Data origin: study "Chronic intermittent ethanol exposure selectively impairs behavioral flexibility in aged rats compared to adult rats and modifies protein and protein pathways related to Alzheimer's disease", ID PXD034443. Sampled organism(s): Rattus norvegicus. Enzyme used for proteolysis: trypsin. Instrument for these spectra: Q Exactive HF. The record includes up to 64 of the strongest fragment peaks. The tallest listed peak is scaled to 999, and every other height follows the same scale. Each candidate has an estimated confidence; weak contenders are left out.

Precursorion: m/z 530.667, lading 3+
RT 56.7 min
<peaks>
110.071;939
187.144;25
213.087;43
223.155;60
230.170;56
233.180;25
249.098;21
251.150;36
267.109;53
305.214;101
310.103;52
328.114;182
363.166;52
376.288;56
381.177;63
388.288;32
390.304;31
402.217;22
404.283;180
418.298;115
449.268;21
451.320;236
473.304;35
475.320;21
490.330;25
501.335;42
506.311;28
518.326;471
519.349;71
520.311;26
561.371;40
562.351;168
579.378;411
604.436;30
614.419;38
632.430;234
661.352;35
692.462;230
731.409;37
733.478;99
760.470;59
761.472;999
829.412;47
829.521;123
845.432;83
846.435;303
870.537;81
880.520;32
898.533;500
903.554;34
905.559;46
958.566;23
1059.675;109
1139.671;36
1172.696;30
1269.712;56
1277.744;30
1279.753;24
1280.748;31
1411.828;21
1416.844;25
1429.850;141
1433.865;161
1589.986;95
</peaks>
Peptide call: [TMTpro]-LTLEHIQK[TMTpro]
Match confidence: 99%
Alternatives: -
Monoisotopic mass: 1588.9798 Da; Intensity explained: 65%; Bonds covered: 7 of 7; From protein: Serine/threonine-protein kinase BRSK2 (Brsk2, D3ZML2); Location: 260-267; Protein's organism: Rattus norvegicus; Order not shown by the fragments: none
Annotated peaks:
<peaks>
110.071;939 H immonium
187.144;25 unknown
213.087;43 unknown
223.155;60 internal HI-CO
230.170;56 unknown
233.180;25 unknown
249.098;21 internal EH-H2O
251.150;36 internal HI
267.109;53 internal EH
305.214;101 intact tag
310.103;52 unknown
328.114;182 unknown
363.166;52 unknown
376.288;56 unknown
381.177;63 unknown
388.288;32 unknown
390.304;31 a1
402.217;22 unknown
404.283;180 unknown
418.298;115 b1
449.268;21 unknown
451.320;236 y1
473.304;35 unknown
475.320;21 unknown
490.330;25 unknown
501.335;42 b2-H2O
506.311;28 b6 2+
518.326;471 unknown
519.349;71 b2
520.311;26 unknown
561.371;40 y2-H2O
562.351;168 y2-NH3
579.378;411 y2
604.436;30 a3
614.419;38 b3-H2O
632.430;234 b3
661.352;35 unknown
692.462;230 y3
731.409;37 unknown
733.478;99 a4
760.470;59 unknown
761.472;999 b4
829.412;47 unknown
829.521;123 y4
845.432;83 unknown
846.435;303 unknown
870.537;81 a5
880.520;32 b5-H2O
898.533;500 b5
903.554;34 unknown
905.559;46 unknown
958.566;23 y5
1059.675;109 unknown
1139.671;36 b7
1172.696;30 y7
1269.712;56 unknown
1277.744;30 unknown
1279.753;24 unknown
1280.748;31 unknown
1411.828;21 unknown
1416.844;25 unknown
1429.850;141 unknown
1433.865;161 unknown
1589.986;95 parent
</peaks>